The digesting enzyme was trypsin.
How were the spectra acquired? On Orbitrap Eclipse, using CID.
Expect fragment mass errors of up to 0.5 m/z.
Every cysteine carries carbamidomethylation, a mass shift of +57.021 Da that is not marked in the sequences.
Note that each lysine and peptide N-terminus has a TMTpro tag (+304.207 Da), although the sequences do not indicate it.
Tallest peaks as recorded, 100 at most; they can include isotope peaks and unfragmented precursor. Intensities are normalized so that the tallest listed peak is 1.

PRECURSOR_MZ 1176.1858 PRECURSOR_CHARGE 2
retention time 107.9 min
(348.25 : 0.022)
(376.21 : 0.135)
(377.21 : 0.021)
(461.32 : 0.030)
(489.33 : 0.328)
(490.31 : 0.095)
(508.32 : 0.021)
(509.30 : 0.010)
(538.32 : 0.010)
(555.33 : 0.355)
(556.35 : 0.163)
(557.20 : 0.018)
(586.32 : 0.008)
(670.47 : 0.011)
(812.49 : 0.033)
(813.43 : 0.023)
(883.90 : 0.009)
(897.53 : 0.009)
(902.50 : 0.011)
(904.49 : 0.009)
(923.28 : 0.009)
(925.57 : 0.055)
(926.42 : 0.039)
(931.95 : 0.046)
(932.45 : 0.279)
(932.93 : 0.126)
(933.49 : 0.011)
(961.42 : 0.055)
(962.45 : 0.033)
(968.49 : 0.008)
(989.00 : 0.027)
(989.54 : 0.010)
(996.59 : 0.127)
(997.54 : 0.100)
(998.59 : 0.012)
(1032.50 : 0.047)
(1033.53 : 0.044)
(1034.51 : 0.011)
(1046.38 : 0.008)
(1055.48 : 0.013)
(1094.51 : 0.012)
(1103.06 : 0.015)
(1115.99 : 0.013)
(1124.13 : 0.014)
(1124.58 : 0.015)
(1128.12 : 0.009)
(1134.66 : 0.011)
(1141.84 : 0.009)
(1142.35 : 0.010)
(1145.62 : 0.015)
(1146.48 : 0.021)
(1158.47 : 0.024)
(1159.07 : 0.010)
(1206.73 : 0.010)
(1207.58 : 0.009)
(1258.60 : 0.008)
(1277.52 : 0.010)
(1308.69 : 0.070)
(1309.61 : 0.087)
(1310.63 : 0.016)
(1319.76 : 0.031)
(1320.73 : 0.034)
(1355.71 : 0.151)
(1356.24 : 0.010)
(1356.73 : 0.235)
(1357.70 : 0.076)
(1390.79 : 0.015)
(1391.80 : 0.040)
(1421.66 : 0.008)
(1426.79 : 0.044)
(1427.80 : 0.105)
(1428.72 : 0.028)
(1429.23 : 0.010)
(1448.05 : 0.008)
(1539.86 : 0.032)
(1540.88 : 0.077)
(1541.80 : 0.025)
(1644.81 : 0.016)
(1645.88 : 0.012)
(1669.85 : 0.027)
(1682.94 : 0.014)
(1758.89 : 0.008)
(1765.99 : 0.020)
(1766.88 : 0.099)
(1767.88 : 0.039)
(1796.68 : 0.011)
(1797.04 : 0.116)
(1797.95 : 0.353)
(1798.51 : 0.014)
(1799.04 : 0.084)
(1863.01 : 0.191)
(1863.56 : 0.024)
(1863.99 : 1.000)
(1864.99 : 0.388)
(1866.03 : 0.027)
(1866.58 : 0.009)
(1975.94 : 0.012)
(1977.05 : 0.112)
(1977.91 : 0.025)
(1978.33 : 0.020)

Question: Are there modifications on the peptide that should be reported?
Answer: Modifications to report: none.

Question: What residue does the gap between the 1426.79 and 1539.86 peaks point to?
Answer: Measured gap 113.07 versus residue mass 113.08: a match to leucine or isoleucine (L/I).

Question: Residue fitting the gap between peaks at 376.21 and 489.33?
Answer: They sit 113.12 apart, and that matches leucine or isoleucine (L/I) (residue mass 113.08).

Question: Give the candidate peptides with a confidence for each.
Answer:
  ALPPELAPLLAGSFDPALVR, 0.99

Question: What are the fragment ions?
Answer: y5 at 555.33; y8 at 904.49; y9 at 961.42; y10 at 1032.50; y13 at 1355.71; y14 at 1426.79; y15 at 1539.86; y17 at 1765.99; y18 at 1863.01; y18²⁺ at 932.45; y19²⁺ at 989.00; b1 at 376.21; b2 at 489.33; b5 at 812.49; b6 at 925.57; b7 at 996.59; b10 at 1319.76; b15 at 1797.04; a1 at 348.25; a2 at 461.32; b1 M+1 at 377.21; b2 M+1 at 490.31; y5 M+1 at 556.35; b6 M+1 at 926.42; y9 M+1 at 962.45; b7 M+1 at 997.54